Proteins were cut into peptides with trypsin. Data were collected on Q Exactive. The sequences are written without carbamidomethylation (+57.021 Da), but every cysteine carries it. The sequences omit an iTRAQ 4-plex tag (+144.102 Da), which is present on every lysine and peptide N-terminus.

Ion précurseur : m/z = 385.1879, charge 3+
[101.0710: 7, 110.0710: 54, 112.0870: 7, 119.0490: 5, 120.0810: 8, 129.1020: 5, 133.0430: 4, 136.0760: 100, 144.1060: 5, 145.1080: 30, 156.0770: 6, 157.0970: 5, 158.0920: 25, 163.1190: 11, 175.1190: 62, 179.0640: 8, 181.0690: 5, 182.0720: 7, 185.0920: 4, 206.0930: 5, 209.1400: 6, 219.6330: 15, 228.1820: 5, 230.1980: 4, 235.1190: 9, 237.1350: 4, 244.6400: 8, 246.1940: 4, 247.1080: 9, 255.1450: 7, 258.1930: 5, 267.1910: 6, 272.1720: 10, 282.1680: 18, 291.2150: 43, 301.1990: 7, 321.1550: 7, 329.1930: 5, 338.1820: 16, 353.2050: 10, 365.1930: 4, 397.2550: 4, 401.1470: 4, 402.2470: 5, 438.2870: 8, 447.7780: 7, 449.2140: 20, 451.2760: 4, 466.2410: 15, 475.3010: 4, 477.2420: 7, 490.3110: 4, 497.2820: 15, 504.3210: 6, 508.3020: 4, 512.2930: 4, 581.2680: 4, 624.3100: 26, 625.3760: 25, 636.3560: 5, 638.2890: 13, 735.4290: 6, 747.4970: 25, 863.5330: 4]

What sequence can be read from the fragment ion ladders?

Charge 3+ and m/z 385.1879 put the neutral mass of the precursor at 1152.542 Da.

Reading the y ions from the C-terminus, with water plus a proton (19.018) as the start:
y1 175.1190: +156.1012 = R
y2 338.1820: +163.0630 = Y
y3 466.2410: +128.0590 = Q
y4 581.2680: +115.0270 = D
y5 638.2890: +57.0210 = G
Intact peptide (MH+) less the final y ion: 515.26 = residues not identified by this step

b-ion ladder, read starting at the N-terminus, from a single proton (1.007):
b1 282.1680: +281.1607 = H with the terminal +144.10
b2 353.2050: +71.0370 = A

b 353.2050 plus y 638.2890 differs from the neutral mass plus two protons by 163.06 = Y

The sequence assigned to this spectrum is HAYGDQYR, and its computed mass is 1152.543 Da.

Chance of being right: 99%
Labelled peaks: 136.0760 is imm(Y) | 175.1190 is y1 | 110.0710 is imm(H) | 145.1080 is tag ion | 158.0920 is y1-NH3 | 449.2140 is y3-NH3 | 282.1680 is b1 | 338.1820 is y2 | 466.2410 is y3 | 638.2890 is y5 | 353.2050 is b2 | 112.0870 is imm(R-NH3) | 101.0710 is imm(Q) | 321.1550 is y2-NH3 | 581.2680 is y4